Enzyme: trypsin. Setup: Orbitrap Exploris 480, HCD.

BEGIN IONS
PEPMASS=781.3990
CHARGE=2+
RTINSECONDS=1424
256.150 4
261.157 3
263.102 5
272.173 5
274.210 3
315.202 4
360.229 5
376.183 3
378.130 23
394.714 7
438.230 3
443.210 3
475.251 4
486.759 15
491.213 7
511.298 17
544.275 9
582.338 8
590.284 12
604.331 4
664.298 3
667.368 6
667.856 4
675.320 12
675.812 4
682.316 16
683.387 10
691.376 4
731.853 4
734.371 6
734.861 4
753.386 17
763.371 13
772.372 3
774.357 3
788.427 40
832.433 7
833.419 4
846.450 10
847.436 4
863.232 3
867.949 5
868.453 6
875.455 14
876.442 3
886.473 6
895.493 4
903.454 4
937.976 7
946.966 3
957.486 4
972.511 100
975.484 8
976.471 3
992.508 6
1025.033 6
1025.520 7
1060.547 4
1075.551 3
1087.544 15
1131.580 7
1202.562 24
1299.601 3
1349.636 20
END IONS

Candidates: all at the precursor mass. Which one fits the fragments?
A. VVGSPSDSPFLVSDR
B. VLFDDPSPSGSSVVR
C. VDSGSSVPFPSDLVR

B - VLFDDPSPSGSSVVR. Match counts for b and y ions: 2 for A, 18 for B and 1 for C.

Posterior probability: 0.99
Explained peaks:
263.10 → int. FD
360.23 → b(3)
378.13 → int. FDD
394.71 → y(8)++
438.23 → y(9)++
475.25 → b(4)
486.76 → y(10)++
491.21 → int. LFDD
544.28 → y(11)++
590.28 → b(5)
604.33 → y(6)
675.32 → y(13)++
691.38 → y(7)
731.85 → y(14)++
774.36 → b(7)
788.43 → y(8)
875.46 → y(9)
972.51 → y(10)
1087.54 → y(11)
1202.56 → y(12)
1349.64 → y(13)
Further peaks fit a co-eluting peptide: GQGPETTIVHHAAPAPVAASVGVEYTAPAAPR/4 at m/z 781.41, with y(2) 272.17, y(5) 511.30, y(6) 582.34, y(7) 683.39, y(8) 846.45, y(9) 975.48, y(11) 1131.58